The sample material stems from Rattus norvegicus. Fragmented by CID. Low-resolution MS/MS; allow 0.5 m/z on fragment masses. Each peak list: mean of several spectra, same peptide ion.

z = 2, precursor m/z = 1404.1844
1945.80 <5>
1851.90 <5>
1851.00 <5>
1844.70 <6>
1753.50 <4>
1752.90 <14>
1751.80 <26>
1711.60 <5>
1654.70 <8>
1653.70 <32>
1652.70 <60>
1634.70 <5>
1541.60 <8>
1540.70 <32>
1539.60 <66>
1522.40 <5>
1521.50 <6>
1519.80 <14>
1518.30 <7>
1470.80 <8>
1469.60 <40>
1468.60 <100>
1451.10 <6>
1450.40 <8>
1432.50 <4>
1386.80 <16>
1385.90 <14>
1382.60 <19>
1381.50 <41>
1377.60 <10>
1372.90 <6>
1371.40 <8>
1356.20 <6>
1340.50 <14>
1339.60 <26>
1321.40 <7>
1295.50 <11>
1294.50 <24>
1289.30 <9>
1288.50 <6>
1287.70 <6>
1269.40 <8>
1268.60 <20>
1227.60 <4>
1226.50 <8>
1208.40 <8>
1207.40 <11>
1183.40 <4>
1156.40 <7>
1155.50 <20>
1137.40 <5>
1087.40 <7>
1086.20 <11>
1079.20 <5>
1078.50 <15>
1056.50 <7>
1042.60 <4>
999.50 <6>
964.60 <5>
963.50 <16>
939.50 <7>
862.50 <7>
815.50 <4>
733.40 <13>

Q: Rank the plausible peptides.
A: LGVADIIDC[+57.0215]VVLASSSEDTETSQELR (confidence 99%)

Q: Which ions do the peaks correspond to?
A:
m/z 733.40: y6
m/z 862.50: y7
m/z 963.50: y8
m/z 1078.50: y9
m/z 1207.40: y10
m/z 1294.50: y11
m/z 1381.50: y12
m/z 1468.60: y13
m/z 1539.60: y14
m/z 1652.70: y15
m/z 1751.80: y16
m/z 1056.50: b10
m/z 1155.50: b11
m/z 1268.60: b12
m/z 1339.60: b13
m/z 1844.70: b18
m/z 1945.80: b19
m/z 1521.50: y14-H2O
m/z 1634.70: y15-H2O
m/z 939.50: b9-H2O
m/z 1137.40: b11-H2O
m/z 964.60: y8 iso1
m/z 1156.40: b11 iso1
m/z 1208.40: y10 iso1
m/z 1269.40: b12 iso1
m/z 1295.50: y11 iso1
m/z 1340.50: b13 iso1
m/z 1382.60: y12 iso1
m/z 1469.60: y13 iso1
m/z 1522.40: y14-H2O iso1
m/z 1540.70: y14 iso1
m/z 1653.70: y15 iso1
m/z 1752.90: y16 iso1

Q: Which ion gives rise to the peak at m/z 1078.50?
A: That peak, m/z 1078.50, is y9: the last 9 residues (DTETSQELR), charge 1+.